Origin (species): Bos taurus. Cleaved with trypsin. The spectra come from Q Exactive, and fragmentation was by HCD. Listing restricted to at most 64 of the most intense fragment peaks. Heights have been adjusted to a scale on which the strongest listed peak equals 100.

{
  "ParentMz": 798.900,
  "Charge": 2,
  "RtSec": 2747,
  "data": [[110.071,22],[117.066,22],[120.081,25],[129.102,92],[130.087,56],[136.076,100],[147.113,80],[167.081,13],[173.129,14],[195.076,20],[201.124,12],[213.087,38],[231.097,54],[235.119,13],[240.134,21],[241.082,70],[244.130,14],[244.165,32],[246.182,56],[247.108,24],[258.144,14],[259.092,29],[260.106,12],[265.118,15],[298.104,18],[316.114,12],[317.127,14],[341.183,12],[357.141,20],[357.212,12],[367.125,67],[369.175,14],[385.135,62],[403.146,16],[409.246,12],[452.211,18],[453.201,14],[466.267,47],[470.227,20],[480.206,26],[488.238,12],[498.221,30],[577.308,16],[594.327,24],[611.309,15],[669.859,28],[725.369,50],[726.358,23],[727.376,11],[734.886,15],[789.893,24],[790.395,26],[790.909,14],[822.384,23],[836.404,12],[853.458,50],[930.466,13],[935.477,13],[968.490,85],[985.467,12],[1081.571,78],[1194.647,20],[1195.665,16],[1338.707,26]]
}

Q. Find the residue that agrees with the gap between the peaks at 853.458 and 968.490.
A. With a residue mass of 115.027, aspartate (D) matches the gap of 115.032.

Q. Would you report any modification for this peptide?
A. No, none to report.

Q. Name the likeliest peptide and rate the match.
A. {"EEGSLLDKMQGYVK": "secure, 99%"}

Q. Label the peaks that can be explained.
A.
ion	m/z
y1-H2O	129.102
y1-NH3	130.087
imm(Y)	136.076
y1	147.113
SL-CO internal	173.129
SL internal	201.124
a2	231.097
GSL-H2O internal	240.134
b2-H2O	241.082
DK internal	244.130
y2	246.182
GSL internal	258.144
b2	259.092
MQ internal	260.106
b3-H2O	298.104
b3	316.114
MQG internal	317.127
LDK internal	357.212
b4-H2O	385.135
b4	403.146
y3	409.246
y4	466.267
b5-H2O	498.221
y5-NH3	577.308
y5	594.327
b6-H2O	611.309
y12++	669.859
y6	725.369
p-H2O++	789.893
p-NH3++	790.395
y7	853.458
y8	968.490
b9-H2O	985.467
y9	1081.571
y10	1194.647
y12	1338.707

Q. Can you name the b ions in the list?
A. b2, b3 and b4.

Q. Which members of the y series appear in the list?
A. y1, y2, y3, y4, y5, y6, y7, y8, y9, y10 and y12.